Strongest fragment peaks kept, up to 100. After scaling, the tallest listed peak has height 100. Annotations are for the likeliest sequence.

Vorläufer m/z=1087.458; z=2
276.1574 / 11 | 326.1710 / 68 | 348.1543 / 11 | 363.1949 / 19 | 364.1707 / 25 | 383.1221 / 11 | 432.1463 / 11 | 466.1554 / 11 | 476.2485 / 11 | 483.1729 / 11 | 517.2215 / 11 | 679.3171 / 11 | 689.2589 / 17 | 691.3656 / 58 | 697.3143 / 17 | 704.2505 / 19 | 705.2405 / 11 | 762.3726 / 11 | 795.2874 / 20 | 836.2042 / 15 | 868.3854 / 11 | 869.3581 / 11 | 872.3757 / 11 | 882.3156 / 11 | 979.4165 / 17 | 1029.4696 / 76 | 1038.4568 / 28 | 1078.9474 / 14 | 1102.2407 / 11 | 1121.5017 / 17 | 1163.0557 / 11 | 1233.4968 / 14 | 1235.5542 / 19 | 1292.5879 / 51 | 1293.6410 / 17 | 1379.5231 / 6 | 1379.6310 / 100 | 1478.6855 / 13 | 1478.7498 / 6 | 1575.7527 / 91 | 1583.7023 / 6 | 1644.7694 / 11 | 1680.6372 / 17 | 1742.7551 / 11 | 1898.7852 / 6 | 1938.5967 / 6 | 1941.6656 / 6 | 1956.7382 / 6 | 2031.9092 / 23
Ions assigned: 276.1574 [y2], 363.1949 [y3], 691.3656 [y6], 1121.5017 [y10], 1235.5542 [y11], 1292.5879 [y12], 1379.6310 [y13], 1478.6855 [y14], 1575.7527 [y15], 1742.7551 [y16], 979.4165 [y18++], 795.2874 [b7], 882.3156 [b8], 1898.7852 [b18], 1644.7694 [y16-H3PO4], 697.3143 [b7-H3PO4], 1680.6372 [b16-H2O], 1038.4568 [parent-H3PO4++], 1078.9474 [parent-NH3++]
Match: SENTS[Phospho]PVSGNDSDLSQLSEK (0.60); alternatively S[Phospho]ENTSPVSGNDSDLSQLSEK (0.25); alternatively SENT[Phospho]SPVSGNDSDLSQLSEK (0.10)
The fragments leave the site open.

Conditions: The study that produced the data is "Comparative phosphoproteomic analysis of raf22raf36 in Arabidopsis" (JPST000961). The sample analysed here came from Arabidopsis thaliana. The digestion used trypsin. The mass spectrometer was TripleTOF 5600.